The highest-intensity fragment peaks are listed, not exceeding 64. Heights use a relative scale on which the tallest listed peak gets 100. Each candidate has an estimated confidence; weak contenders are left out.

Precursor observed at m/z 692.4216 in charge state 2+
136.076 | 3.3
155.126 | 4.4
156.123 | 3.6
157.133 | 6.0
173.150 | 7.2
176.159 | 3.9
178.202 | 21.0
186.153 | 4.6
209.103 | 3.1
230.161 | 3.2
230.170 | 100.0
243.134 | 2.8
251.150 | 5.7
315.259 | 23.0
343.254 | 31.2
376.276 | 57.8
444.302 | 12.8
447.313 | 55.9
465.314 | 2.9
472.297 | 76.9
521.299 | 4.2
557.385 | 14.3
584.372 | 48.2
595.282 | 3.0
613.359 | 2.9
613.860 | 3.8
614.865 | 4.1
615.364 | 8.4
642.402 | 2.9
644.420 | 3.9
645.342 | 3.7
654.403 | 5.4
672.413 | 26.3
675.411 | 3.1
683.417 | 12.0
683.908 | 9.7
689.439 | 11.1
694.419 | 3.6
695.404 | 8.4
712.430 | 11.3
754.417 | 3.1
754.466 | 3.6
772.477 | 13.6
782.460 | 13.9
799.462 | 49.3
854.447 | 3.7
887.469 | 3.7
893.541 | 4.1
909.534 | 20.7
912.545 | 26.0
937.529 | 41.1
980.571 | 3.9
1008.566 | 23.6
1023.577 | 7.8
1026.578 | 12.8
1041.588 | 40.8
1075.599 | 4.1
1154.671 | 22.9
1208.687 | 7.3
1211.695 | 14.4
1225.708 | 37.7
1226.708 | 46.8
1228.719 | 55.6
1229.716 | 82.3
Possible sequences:
1. (+229.16)-IEISQHAK(+229.16) (firm)
Modifications: a TMT 6/10/11-plex tag on the N-terminus and a TMT 6/10/11-plex tag on K8
Formula: C56[13C]8H108N14[15N]2O17
Calculated monoisotopic mass: 1382.8287 Da
Intensity explained: 63%
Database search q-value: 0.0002
Protein: Large ribosomal subunit protein eL43 (Rpl37a, P61514)
Location: 29-36
Observed mass: 1382.829 Da
Order not shown by the fragments: none
Ions assigned:
cleaved tag: 230.170
b2: 472.297
y1: 376.276
y2: 447.313
y5: 799.462
y3: 584.372
b6: 937.529
y7: 1041.588
b1: 343.254
b4: 672.413
y6: 912.545
b7: 1008.566
a1: 315.259
a6: 909.534
a3: 557.385
b5-H2O: 782.460
a2: 444.302
p-H2O^2: 683.417
y4: 712.430
p-NH3^2: 683.908
y4-NH3: 695.404
y7-H2O: 1023.577
b4-H2O: 654.403
y7^2: 521.299
a4: 644.420
a7: 980.571
y4-H2O: 694.419
internal HA: 209.103
internal EI: 243.134

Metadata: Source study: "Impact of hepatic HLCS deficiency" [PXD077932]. Organism: Mus musculus. Sample conditions: run type: fraction series; material: liver; genotype: Hlcs floxed; time: 24 h fasted; tmt mix: eGFP-injected control and iCre-injected Hlcs liver knockout; fraction: 6. Digestion: trypsin. Instrument: Orbitrap Fusion Lumos, HCD.